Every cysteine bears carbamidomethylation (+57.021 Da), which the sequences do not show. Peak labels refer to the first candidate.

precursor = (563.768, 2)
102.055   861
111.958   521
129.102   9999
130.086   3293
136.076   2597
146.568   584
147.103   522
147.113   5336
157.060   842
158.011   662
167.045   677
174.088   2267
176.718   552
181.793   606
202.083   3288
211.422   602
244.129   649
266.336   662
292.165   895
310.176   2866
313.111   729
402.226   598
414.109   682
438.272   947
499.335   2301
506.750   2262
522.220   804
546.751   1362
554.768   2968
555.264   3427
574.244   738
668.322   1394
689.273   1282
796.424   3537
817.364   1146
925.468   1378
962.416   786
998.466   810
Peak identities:
y1 +K: 147.113
y2 +Y: 310.176
y3 +K: 438.272
y5 +DD: 668.322
y6 +K: 796.424
y7 +E: 925.468
y8++ +S: 506.750
b2 +NS: 202.083
b5 +EKD: 574.244
b6 +D: 689.273
b7 +K: 817.364
y1-H2O: 129.102
y1-NH3: 130.086
y2-H2O: 292.165
b3-H2O: 313.111
b8-H2O: 962.416
a2: 174.088
parent-H2O++: 554.768
parent-NH3++: 555.264
internal KD: 244.129
internal DDKY: 522.220
imm(E): 102.055
imm(Y): 136.076
Rank 1: NSEKDDKYK
Certainty: 90%
Next best: none found
Modified residues: none; Formula: C47H75N13O19; Monoisotopic mass: 1125.5302 Da; Intensity explained: 82%; Bond coverage: 8 of 8; Organism: Homo sapiens; Measured neutral mass: 1125.521 Da

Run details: Source organism: Homo sapiens. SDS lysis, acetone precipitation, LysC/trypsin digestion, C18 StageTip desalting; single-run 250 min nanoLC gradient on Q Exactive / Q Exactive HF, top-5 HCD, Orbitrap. Sample conditions: material: cell line; strain: PEO4. Protein digestion was performed with trypsin. Fragmented by HCD.